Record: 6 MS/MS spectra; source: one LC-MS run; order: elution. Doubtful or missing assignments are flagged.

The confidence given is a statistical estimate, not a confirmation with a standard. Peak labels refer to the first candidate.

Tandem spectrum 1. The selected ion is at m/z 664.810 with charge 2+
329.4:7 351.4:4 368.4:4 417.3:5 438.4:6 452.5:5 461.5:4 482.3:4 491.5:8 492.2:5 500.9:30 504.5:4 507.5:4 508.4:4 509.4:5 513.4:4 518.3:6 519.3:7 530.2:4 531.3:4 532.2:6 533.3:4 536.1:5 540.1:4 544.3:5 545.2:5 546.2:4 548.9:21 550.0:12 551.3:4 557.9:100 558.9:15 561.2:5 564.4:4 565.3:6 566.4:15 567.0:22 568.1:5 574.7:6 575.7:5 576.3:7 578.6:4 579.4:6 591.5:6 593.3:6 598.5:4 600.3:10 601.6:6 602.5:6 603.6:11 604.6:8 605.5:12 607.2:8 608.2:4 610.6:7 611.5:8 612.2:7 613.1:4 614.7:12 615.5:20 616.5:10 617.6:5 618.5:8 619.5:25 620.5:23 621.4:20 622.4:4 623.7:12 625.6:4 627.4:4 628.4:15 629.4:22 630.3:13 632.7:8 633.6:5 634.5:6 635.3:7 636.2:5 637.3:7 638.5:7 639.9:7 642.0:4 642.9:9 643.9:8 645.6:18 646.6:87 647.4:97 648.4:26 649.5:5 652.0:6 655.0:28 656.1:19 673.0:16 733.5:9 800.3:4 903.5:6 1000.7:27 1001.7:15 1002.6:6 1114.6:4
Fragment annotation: 500.9 y8^2 | 557.9 y9^2 | 579.4 b6-NH3 | 600.3 y4-H2O | 733.5 y5 | 903.5 y7 | 1000.7 y8 | 1001.7 y8 13C | 1114.6 y9
Match: TINPAVDHC(cam)C(pam)K
ID confidence: 0.55
Close rivals: -

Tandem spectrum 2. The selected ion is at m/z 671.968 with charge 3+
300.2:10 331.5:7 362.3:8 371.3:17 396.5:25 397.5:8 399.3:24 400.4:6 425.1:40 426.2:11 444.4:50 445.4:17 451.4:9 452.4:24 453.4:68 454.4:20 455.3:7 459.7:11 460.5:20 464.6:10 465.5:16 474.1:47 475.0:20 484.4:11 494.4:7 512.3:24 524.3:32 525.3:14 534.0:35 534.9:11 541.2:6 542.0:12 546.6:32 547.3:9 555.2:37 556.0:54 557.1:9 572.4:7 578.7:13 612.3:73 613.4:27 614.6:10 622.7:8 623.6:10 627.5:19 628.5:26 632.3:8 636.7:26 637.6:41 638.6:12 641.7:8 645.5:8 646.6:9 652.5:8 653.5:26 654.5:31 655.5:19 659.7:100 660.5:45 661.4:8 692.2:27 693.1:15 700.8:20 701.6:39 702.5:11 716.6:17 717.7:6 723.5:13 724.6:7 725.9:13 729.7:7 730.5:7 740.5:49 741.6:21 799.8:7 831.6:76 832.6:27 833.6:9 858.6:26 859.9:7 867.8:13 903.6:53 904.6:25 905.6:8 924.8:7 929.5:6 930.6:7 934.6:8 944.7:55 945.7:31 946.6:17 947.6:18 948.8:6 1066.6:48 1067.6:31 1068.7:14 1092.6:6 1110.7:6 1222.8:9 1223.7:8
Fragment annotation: nothing assigned
Match: unknown

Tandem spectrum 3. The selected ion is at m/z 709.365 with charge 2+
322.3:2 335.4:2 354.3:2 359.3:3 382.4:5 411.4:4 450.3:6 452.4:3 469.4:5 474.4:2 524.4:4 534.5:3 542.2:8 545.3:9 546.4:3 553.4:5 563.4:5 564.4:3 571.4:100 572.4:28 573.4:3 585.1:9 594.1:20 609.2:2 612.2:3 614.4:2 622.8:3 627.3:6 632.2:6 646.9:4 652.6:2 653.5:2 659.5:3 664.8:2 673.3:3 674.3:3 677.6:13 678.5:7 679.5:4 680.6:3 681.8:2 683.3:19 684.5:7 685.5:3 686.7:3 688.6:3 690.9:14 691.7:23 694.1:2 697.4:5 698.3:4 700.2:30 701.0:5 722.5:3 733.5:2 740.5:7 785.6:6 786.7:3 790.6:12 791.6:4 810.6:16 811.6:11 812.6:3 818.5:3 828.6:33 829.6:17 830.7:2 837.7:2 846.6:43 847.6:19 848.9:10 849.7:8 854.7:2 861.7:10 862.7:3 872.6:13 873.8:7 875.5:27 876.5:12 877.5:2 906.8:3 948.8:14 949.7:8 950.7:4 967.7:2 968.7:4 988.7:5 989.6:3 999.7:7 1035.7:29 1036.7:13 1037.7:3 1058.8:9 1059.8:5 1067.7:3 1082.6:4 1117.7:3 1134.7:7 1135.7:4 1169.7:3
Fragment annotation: 335.4 y3 | 382.4 b4 | 452.4 b5-NH3 | 469.4 b5 | 677.6 y6 | 678.5 y6 13C | 700.2 precursor-H2O^2 | 740.5 b8 | 790.6 y7 | 791.6 y7 13C | 837.7 b9-NH3 | 861.7 y8 | 862.7 y8 13C | 948.8 y9 | 967.7 b10 | 1035.7 y10 | 1036.7 y10 13C | 1117.7 y11-NH3 | 1134.7 y11 | 1135.7 y11 13C
Match: GPQVSSALNLDTSK as its M+1 isotope
ID confidence: 0.65
Close rivals: GPQVSSALN(deam)LDTSK [0.25]
Either deamidation, or the instrument picked a heavier isotope.

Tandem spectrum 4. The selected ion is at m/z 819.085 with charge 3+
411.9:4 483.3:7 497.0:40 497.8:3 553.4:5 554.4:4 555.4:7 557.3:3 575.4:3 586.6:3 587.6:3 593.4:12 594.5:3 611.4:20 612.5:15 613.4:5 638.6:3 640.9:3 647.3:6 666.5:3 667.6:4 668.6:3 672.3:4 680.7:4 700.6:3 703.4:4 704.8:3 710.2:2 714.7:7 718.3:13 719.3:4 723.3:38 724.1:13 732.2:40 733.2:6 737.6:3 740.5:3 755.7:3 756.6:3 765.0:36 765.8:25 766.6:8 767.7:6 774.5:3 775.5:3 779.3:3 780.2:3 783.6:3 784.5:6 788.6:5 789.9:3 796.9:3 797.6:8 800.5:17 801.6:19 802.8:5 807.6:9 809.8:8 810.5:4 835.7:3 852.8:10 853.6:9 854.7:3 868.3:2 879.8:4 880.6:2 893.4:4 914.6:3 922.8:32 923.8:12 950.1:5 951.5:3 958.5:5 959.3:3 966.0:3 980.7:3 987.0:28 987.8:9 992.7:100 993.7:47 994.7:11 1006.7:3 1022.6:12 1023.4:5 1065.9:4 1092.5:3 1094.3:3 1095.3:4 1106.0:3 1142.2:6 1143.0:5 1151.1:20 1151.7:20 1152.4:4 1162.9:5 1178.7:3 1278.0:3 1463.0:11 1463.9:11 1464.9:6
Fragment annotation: nothing assigned
Match: unidentified

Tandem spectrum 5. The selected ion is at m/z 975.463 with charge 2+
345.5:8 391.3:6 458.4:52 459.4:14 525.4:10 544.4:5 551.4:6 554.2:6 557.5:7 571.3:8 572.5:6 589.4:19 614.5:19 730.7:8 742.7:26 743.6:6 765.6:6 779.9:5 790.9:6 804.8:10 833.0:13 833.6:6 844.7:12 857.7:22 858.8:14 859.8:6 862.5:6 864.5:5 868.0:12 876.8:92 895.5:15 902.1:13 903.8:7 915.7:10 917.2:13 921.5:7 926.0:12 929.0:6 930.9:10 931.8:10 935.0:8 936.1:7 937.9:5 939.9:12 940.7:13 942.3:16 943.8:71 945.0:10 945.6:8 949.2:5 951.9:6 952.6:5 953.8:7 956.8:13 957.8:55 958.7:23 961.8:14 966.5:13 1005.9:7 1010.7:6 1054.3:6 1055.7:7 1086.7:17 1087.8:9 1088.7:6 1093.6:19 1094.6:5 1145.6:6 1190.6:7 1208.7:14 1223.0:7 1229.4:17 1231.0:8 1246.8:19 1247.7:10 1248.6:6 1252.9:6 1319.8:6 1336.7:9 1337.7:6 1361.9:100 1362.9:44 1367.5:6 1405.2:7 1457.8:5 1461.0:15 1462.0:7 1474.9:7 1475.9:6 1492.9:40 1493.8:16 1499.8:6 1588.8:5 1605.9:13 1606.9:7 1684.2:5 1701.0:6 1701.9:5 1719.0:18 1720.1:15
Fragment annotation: 345.5 y3 | 458.4 y4 | 459.4 y4 13C | 557.5 y5 | 571.3 b6-H2O | 589.4 b6 | 614.5 y6 | 742.7 y7 | 743.6 y7 13C | 804.8 y14^2 | 833.0 y15^2 | 857.7 y8 | 858.8 y8 13C | 864.5 b8 | 876.8 y16^2 | 917.2 y17-H2O^2 | 926.0 y17^2 | 966.5 precursor-H2O^2 | 1086.7 y10 | 1087.8 y10 13C | 1093.6 b10 | 1094.6 b10 13C | 1190.6 b11-H2O | 1208.7 b11 | 1246.8 y11 | 1247.7 y11 13C | 1336.7 b12 | 1337.7 b12 13C | 1361.9 y12 | 1362.9 y12 13C | 1461.0 y13 | 1462.0 y13 13C | 1474.9 b14-H2O | 1492.9 b14 | 1493.8 b14 13C | 1588.8 b15-NH3 | 1605.9 b15 | 1606.9 b15 13C | 1701.0 b16-H2O | 1719.0 b16 | 1720.1 b16 13C
Match: VVSGM(ox)VN(deam)C(cam)NDDQGVLLGR
ID confidence: 0.95
Close rivals: -
Theoretical neutral mass: 1948.8983 Da
Explained intensity: 56%
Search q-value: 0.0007

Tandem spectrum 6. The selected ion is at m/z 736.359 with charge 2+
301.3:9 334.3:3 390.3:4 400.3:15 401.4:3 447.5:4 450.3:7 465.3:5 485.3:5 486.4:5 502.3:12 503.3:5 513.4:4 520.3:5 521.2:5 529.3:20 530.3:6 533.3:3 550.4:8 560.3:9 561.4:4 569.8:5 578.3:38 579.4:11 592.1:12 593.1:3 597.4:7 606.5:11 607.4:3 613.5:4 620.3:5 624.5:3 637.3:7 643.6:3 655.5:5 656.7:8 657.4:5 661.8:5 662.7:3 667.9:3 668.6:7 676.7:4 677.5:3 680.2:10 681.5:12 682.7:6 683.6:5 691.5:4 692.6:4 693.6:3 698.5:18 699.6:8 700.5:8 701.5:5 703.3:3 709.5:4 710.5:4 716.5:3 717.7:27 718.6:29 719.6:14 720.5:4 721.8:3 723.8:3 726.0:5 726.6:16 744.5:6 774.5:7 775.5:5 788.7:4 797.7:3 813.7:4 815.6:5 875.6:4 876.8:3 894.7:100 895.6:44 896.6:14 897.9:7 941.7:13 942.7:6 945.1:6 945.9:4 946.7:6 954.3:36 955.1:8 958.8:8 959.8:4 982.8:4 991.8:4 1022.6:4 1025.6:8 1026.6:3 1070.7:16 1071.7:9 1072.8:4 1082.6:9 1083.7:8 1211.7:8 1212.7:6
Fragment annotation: 390.3 b3 | 450.3 y3 | 550.4 a5 | 560.3 b5-H2O | 561.4 b5-H2O 13C | 578.3 b5 | 579.4 b5 13C | 597.4 y4 | 606.5 y10^2 | 680.2 y11^2 | 681.5 y5-NH3 | 698.5 y5 | 699.6 y5 13C | 774.5 b7 | 875.6 b8 | 894.7 y7 | 895.6 y7 13C | 1022.6 b9 | 1025.6 y8 | 1026.6 y8 13C | 1082.6 y9 | 1083.7 y9 13C | 1211.7 y10 | 1212.7 y10 13C
Match: IFEGMPVTFTC(pam)R
ID confidence: 0.70
Close rivals: -

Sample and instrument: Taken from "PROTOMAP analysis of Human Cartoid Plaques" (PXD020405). Taxonomy: Homo sapiens. Sample conditions: material: carotid atherosclerotic plaque tissue; clinical group: carotid atherosclerosis; method: SDS-PAGE in-gel tryptic digest, label-free LC-MS/MS; fraction: gel band 6. The protease here was trypsin. The spectra were recorded with CID fragmentation. Fragment masses are of low resolution, good to about 0.5 m/z.